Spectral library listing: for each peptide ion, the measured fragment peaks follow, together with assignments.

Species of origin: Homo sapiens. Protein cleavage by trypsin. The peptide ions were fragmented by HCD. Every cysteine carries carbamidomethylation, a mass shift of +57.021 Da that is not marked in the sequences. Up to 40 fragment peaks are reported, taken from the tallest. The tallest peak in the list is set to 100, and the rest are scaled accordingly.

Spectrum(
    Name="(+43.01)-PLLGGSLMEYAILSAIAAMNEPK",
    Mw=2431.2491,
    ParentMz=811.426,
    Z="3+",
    ions=[(113.0712, 25, "a_1"), (129.1024, 3, "y_1-18"), (136.0757, 6, "imm. Y"), (141.0658, 67, "b_1"), (147.1129, 2, "y_1"), (172.0716, 4), (226.1549, 35, "a_2"), (244.1654, 18, "y_2"), (245.1126, 7), (254.1496, 100, "b_2"), (261.0894, 3, "int. ME"), (285.1557, 3), (297.1558, 3), (315.1653, 2, "int. LGGS"), (339.2384, 6, "a_3"), (355.1971, 5, "y_3-18"), (367.2339, 25, "b_3"), (424.2551, 10, "b_4"), (470.2242, 3, "y_4-17"), (481.2782, 5, "b_5"), (487.2511, 6, "y_4"), (513.2643, 2), (517.2062, 3), (550.2986, 6, "b_6-18"), (618.2901, 10, "y_5"), (663.3835, 5, "b_7-18"), (689.3275, 20, "y_6"), (760.3649, 20, "y_7"), (791.3361, 3), (809.3497, 5), (873.4492, 18, "y_8"), (904.4250, 4), (922.4334, 6), (944.4864, 12, "y_9"), (1031.5189, 27, "y_10"), (1035.5176, 4), (1144.6033, 18, "y_11"), (1257.6880, 8, "y_12"), (1328.7219, 5, "y_13"), (1491.7834, 3, "y_14")]
)
Confidence: 0.99

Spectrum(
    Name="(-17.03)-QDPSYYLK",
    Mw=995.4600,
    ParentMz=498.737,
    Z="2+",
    ions=[(110.0723, 9), (120.0815, 23), (129.1029, 71, "y_1-18"), (130.0869, 75, "y_1-17"), (136.0762, 79, "imm. Y"), (139.0506, 8), (147.1133, 100, "y_1"), (157.0978, 48, "int. PS-28"), (167.0821, 40, "int. PS-18"), (175.1199, 13), (181.0615, 38), (185.0932, 32, "int. PS"), (199.0723, 16, "a_2"), (209.0565, 17, "b_2-18"), (227.0679, 16, "b_2"), (242.1875, 14, "y_2-18"), (249.1613, 30), (251.1035, 13, "int. SY"), (260.1980, 50, "y_2"), (299.1404, 17, "int. YY-28"), (302.1525, 9), (320.1605, 8), (324.1204, 9, "b_3"), (327.1351, 15, "int. YY"), (330.1450, 19, "int. PSY-18"), (348.1561, 18, "int. PSY"), (385.7092, 29, "y_6^2"), (393.1424, 39, "b_4-18"), (396.1555, 8, "int. SYY-18"), (414.1682, 30, "int. SYY"), (423.2620, 64, "y_3"), (483.2249, 21), (511.2202, 12, "int. PSYY"), (528.2100, 8), (586.3267, 46, "y_4"), (596.3093, 9), (673.3580, 98, "y_5"), (683.3423, 14), (770.4167, 14, "y_6"), (771.4078, 9)]
)
Confidence: 0.99